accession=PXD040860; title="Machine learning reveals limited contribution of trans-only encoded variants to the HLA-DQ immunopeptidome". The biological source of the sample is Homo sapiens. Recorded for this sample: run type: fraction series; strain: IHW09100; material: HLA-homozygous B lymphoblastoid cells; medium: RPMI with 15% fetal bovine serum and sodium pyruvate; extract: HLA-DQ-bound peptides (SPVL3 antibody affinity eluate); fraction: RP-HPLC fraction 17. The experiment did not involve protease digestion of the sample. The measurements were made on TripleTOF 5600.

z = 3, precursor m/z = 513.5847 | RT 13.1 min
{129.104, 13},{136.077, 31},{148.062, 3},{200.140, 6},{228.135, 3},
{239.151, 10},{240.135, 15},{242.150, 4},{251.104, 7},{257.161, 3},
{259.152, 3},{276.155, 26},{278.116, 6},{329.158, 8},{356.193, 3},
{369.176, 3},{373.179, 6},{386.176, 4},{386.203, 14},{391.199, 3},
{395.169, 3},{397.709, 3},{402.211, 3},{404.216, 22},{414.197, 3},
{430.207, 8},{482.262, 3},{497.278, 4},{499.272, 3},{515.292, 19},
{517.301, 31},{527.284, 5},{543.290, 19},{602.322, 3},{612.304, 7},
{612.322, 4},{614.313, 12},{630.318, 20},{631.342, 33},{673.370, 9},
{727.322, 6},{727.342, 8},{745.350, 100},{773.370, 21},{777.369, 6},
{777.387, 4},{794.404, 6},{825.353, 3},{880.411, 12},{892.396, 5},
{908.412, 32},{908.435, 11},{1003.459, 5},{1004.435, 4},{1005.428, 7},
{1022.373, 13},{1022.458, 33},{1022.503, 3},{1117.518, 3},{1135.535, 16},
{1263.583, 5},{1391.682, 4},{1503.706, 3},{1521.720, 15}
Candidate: DGRTLSDYNIQKE
Certainty: very strong
Modified residues: none | Theoretical neutral mass: 1537.7372 Da | Error: -3.2 ppm | Cleavages seen: 10 of 12 | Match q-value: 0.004
Interpreted peaks:
  136.077 immonium Y
  148.062 y1
  200.140 internal-NI-CO
  228.135 internal-NI
  242.150 internal-IQ
  257.161 internal-QK
  259.152 y4^2+
  276.155 y2
  278.116 internal-YN
  329.158 b3
  356.193 internal-NIQ
  373.179 b7^2+
  386.203 y3-H2O
  391.199 internal-YNI
  397.709 y6^2+
  402.211 a4
  404.216 y3
  430.207 b4
  515.292 a5
  517.301 y4
  543.290 b5
  612.304 b6-H2O
  614.313 y5-NH3
  630.318 b6
  631.342 y5
  727.342 b7-H2O
  745.350 b7
  777.369 y6-NH3
  794.404 y6
  892.396 y7-NH3
  908.412 b8
  1004.435 b9-H2O
  1005.428 b9-NH3
  1022.458 b9
  1117.518 b10-H2O
  1135.535 b10
  1263.583 b11
  1391.682 b12